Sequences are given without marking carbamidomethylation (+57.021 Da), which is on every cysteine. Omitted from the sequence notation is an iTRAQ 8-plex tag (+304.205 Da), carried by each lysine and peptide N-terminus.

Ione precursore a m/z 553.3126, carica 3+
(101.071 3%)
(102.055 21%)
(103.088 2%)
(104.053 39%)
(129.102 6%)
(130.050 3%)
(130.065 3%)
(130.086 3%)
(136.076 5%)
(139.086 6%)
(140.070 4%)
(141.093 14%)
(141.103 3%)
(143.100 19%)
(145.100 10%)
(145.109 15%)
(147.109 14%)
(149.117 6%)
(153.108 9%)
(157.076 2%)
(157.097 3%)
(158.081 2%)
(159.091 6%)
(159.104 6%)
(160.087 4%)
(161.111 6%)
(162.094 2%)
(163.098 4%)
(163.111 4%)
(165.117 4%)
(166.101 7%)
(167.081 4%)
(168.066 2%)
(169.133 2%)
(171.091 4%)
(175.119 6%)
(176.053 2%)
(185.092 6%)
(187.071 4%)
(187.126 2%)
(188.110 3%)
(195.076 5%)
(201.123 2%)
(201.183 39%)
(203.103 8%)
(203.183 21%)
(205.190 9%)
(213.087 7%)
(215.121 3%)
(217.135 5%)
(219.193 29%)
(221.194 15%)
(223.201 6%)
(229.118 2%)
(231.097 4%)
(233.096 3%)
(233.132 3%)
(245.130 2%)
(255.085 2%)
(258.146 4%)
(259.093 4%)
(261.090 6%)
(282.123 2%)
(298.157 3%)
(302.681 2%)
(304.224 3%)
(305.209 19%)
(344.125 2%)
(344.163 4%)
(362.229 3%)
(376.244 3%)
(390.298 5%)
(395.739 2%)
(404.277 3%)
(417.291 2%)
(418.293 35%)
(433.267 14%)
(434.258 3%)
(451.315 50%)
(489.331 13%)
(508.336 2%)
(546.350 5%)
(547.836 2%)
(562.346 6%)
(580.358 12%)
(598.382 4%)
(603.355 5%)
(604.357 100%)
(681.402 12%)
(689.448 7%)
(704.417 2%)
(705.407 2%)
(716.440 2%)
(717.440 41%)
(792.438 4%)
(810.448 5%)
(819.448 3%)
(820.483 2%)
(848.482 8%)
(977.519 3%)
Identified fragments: y(1) +K (451.315) | y(2) +E (580.358) | y(3) +T (681.402) | y(4) +E (810.448) | b(1) +L (418.293) | b(2) +A (489.331) | b(3) +D (604.357) | b(4) +L (717.440) | b(5) +M (848.482) | b(6) +E (977.519) | y(2)-H2O (562.346) | y(4)-H2O (792.438) | a(1) (390.298) | a(4) (689.448) | a(5) (820.483) | imm. E (102.055) | imm. M (104.053) | tag ion (305.209)
Rank 1: LADLMETEK (confidence 0.99)
Modifications: only the fixed ones | Calculated monoisotopic mass: 1656.9218 Da | Share of listed intensity explained: 45% | Stretches of unproven order: none

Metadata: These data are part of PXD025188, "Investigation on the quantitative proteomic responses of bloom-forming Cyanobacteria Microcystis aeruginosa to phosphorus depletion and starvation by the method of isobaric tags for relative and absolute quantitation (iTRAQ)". Sample species: Microcystis aeruginosa. Experimental condition: strain: FACHB-905; material: cells; medium: BG-11 with varied phosphorus; time: 7 days; mixed conditions: phosphorus 5.4 mg/L (2 replicates), 0.054 mg/L (3 replicates), 0 mg/L (3 replicates); fraction: SCX fraction 7. The enzyme used for digestion was trypsin. MS2 spectra: HCD, acquired on Q Exactive HF.